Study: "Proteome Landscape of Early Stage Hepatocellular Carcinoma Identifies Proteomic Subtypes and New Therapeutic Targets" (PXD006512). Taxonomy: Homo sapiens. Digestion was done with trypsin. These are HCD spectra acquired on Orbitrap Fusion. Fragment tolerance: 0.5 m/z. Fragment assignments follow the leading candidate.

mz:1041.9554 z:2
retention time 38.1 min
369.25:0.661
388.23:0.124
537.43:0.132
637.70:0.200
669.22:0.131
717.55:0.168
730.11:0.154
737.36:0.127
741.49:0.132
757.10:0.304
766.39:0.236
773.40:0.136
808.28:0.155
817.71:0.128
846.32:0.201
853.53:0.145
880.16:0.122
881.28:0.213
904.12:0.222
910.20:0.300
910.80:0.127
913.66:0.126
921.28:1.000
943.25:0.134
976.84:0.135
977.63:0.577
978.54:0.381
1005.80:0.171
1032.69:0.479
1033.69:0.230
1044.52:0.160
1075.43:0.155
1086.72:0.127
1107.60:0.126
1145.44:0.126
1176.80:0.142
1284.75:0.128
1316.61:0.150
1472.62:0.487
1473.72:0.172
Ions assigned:
a(4)	369.25
y(6)	766.39
y(7)	881.28
y(16) 2+	921.28
parent-H2O 2+	1032.69
y(8)	1044.52
y(9)	1145.44
y(12)	1472.62
y(12) isotope	1473.72
Sequences that fit:
1. IEPGVDPDDTYN[Deamidated]ETPYEK (85%)
Modifications: deamidation on N12
Formula: C91H131N19O37
Mass error: +0.4 ppm
Matched intensity: 39%
Protein match: Aminopeptidase B (RNPEP, Q9H4A4)
Species: Homo sapiens
Stretches of unproven order: I1-E2, P3-D6, P7-D9, E13-K18